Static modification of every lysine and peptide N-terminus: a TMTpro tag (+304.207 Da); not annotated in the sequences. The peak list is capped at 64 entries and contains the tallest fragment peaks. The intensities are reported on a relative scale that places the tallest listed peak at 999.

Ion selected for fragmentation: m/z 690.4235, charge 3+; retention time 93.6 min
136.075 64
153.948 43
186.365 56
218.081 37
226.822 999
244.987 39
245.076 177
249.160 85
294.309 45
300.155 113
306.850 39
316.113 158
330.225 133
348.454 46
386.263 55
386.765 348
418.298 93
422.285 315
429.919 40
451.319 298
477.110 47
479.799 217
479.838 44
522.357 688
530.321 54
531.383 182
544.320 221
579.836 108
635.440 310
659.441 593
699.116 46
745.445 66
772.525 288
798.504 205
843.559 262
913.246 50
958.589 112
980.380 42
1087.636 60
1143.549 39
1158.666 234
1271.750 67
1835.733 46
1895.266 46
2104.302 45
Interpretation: LIQIADEALYIAK
Reliability: confident
Calculated monoisotopic mass: 2068.2429 Da | Precursor mass error: +2.8 ppm | Bond coverage: 12 of 12 | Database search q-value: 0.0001
Peak labels:
136.075  Y immonium
245.076  int. DE
300.155  int. IAD
316.113  int. ADE
418.298  b1
451.319  y1
522.357  y2
531.383  b2
635.440  y3
659.441  b3
772.525  b4
798.504  y4
843.559  b5
958.589  b6
1087.636  b7
1158.666  b8
1271.750  b9

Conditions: Digestion enzyme: trypsin. Measurements were performed with Orbitrap Fusion Lumos as the instrument.